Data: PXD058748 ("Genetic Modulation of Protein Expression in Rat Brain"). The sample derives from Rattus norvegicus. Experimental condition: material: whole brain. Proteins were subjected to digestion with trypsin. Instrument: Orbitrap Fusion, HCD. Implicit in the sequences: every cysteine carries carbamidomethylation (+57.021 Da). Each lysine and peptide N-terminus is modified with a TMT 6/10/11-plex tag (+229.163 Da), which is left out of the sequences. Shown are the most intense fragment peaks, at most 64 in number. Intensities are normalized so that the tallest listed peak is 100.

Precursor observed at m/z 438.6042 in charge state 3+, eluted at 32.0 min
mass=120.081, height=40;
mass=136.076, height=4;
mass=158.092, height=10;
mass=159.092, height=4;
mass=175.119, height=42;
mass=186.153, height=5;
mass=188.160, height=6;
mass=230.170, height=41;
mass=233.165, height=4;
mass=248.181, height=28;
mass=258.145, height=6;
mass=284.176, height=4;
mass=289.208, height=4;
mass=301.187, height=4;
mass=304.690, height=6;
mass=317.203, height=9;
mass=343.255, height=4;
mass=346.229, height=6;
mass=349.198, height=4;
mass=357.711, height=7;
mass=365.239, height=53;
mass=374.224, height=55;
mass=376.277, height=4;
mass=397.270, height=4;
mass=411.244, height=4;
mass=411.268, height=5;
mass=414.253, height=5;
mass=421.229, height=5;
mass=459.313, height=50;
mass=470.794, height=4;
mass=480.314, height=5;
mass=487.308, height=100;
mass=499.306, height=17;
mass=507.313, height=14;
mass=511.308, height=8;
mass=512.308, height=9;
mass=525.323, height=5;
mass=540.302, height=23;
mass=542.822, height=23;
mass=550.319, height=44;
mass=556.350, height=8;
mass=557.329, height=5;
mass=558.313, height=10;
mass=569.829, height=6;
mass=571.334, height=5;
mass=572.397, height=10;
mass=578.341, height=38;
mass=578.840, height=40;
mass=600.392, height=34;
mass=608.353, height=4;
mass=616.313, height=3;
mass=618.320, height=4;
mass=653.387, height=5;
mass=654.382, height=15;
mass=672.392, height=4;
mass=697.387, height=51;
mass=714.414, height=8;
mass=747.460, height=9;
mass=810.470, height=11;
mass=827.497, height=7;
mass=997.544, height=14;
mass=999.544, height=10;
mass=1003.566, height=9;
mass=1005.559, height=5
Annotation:
m/z 175.119: y1 +R
m/z 487.308: y5
m/z 600.392: y6 +L
m/z 343.255: b1 +L
m/z 714.414: b4 +EEL
m/z 827.497: b5 +L
m/z 158.092: y1-NH3
m/z 230.170: intact tag
Top candidate: LEELLLGAAR (prob. 40%) / none of these (prob. 60%)